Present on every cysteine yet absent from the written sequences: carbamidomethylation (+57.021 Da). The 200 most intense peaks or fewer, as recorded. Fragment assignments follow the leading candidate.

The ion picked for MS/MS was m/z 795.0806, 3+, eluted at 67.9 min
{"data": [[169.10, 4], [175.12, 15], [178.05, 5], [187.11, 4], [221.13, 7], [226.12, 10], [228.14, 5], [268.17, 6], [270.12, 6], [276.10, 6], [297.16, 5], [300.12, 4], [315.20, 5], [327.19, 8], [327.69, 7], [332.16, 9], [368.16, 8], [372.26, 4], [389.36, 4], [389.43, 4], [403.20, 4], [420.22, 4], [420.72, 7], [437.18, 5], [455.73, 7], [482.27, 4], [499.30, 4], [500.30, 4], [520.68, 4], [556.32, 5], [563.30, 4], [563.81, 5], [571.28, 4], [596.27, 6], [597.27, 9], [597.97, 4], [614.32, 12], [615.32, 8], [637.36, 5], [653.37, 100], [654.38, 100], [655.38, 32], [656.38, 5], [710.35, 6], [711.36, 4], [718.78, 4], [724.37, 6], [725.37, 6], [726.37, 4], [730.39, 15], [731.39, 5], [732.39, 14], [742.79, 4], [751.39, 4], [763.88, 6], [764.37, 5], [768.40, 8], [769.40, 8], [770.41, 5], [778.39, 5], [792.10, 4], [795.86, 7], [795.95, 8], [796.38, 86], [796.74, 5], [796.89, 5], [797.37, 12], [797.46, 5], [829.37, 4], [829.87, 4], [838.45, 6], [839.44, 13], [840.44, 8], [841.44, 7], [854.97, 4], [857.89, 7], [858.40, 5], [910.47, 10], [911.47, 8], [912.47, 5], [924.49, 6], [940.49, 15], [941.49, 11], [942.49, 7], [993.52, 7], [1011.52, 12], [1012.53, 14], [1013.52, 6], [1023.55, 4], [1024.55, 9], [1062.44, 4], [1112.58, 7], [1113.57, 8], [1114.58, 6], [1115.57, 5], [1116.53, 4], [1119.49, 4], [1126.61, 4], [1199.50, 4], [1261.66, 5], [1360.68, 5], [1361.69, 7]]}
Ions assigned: 169.10 b2-H2O, 175.12 y1, 187.11 b2, 268.17 internal-GPL, 297.16 internal-PQA, 300.12 internal-PSD, 315.20 b3, 327.19 y6++, 327.69 y6++ isotope, 420.22 b8++, 455.73 b9++, 482.27 y4-NH3, 499.30 y4, 556.32 y5, 596.27 internal-PSDPQA, 614.32 b6, 615.32 b6 isotope, 653.37 y6, 768.40 y7, 839.44 b8, 840.44 b8 isotope, 841.44 b8 2nd isotope, 910.47 b9, 911.47 b9 isotope, 912.47 b9 2nd isotope, 940.49 y9, 941.49 y9 isotope, 942.49 y9 2nd isotope, 993.52 y10-H2O, 1011.52 y10, 1012.53 y10 isotope, 1023.55 b10, 1112.58 y11, 1113.57 y11 isotope, 1114.58 y11 2nd isotope, 1360.68 y13, 1361.69 y13 isotope
Interpretation: SVKPSDPQAITFTATADPGPLNR
Confidence in the match: 0.99
Precursor mass error: +0.9 ppm
Cleavages seen: 14 of 22
Taxon: Chlamydomonas reinhardtii
Observed mass: 2382.220 Da

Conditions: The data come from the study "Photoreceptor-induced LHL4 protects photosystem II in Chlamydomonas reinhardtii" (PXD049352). The sample material stems from Chlamydomonas reinhardtii. Mildly lysed cells crosslinked with DMTMM, thylakoids purified and separated by BN-PAGE; LHL4 bands excised, re-crosslinked, in-gel digested; 180 min LC gradient, Orbitrap Exploris 480, stepped HCD, charge 3-8. Cleaved with trypsin. Acquisition instrument: Orbitrap Exploris 480.